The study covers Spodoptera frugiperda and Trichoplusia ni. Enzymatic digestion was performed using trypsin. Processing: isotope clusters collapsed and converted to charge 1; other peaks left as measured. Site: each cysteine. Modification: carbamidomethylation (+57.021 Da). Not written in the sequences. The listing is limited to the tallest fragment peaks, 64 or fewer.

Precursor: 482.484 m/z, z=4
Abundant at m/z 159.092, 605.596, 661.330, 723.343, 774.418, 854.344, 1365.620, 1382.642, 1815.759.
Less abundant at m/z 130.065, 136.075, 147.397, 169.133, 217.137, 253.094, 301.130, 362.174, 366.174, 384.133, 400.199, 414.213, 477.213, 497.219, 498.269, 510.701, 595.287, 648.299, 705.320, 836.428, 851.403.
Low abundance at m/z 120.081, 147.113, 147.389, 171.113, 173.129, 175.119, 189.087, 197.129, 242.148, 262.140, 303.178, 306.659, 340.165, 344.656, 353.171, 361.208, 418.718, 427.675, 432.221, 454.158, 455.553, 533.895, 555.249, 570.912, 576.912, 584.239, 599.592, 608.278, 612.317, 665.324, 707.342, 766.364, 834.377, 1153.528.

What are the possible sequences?
IMDHIQNDWLYHVDK, 99%

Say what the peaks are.
- 661.330: y5
- 159.092: immonium W
- 774.418: y6
- 498.269: y4
- 384.133: int. MDH
- 595.287: y9^2
- 497.219: b4
- 217.137: a2
- 136.075: immonium Y
- 414.213: int. LYH
- 400.199: int. YHV
- 361.208: y3
- 707.342: y11-NH3^2
- 262.140: y2
- 147.113: y1

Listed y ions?
y1, y2, y3, y4, y5, y6 and y9.

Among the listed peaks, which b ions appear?
b4.